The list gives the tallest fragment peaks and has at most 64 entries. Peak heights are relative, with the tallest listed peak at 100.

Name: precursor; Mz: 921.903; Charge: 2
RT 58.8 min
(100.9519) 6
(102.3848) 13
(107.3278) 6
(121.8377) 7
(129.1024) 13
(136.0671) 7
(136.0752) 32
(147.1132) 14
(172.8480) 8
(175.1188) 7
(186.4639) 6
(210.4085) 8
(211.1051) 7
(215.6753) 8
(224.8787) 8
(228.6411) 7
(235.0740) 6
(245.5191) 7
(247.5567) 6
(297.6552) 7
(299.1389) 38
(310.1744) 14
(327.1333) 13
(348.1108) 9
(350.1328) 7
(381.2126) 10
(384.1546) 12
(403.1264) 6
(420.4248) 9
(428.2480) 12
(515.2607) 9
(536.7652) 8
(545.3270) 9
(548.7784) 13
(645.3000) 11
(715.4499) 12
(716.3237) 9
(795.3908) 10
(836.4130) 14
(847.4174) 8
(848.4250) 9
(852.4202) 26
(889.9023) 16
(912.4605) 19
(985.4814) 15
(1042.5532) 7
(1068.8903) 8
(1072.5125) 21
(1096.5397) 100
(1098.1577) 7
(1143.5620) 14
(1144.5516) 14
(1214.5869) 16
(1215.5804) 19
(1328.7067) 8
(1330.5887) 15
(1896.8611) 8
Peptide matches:
* YYGESM(+15.99)PFGSQQAAYK [near certain, 99%]
Modified residues: oxidation on M6
Monoisotopic mass: 1841.7931 Da
Matched intensity: 47%
Backbone bonds with an ion: 9 of 15
Neutral mass: 1841.791 Da
Order taken from the database: S5-M6, P7-F8, S10-A13
Marked peaks: y1 = 147.1132 | y2 = 310.1744 | y3 = 381.2126 | y7 = 795.3908 | y8 = 852.4202 | y10 = 1096.5397 | y10++ = 548.7784 | y12 = 1330.5887 | b2 = 327.1333 | b3 = 384.1546 | y1-H2O = 129.1024 | a2 = 299.1389 | precursor-CH4SO++ = 889.9023 | int SM(+15.99) = 235.0740 | int YGE = 350.1328 | int PFGSQQ = 645.3000 | imm(Y) = 136.0752

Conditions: Taxonomy: Marchantia polymorpha. Recorded for this sample: run type: fraction series; material: thallus with rhizoids; pooled conditions: Tak-1, Tak-2, Mpfer-1, Mpmri-1; extract: strong cation exchange fractionation; fraction: SCX fraction 6. Digest: trypsin. These are HCD spectra acquired on Q Exactive Plus.